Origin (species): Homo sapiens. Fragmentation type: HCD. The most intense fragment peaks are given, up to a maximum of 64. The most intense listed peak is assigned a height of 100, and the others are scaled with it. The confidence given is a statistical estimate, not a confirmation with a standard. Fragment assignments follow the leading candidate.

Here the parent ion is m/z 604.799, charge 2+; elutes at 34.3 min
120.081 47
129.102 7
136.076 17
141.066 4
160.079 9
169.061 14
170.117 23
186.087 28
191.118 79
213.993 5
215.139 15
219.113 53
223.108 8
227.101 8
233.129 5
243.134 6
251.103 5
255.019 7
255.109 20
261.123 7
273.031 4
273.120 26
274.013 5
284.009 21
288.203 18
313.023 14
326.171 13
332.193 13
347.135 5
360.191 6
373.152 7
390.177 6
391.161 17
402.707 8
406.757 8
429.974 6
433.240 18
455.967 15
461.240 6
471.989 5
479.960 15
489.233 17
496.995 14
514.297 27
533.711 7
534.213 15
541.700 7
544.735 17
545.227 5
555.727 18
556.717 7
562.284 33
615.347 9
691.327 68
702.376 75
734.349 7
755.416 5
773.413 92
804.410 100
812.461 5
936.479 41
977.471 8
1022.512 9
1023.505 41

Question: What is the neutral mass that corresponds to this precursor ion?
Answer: The calculation (m/z − 1.00728) × 2 returns 1207.583 Da.

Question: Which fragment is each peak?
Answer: 136.076 immonium Y; 169.061 b2-17; 186.087 b2; 255.109 b3-18; 273.120 b3; 288.203 y2; 514.297 y4; 615.347 y5; 702.376 y6; 773.413 y7; 936.479 y8; 1023.505 y9

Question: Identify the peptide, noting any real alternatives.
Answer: ANSYASTPELR (99%)

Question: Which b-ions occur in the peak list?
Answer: b2 and b3.

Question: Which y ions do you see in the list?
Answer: y2, y4, y5, y6, y7, y8 and y9.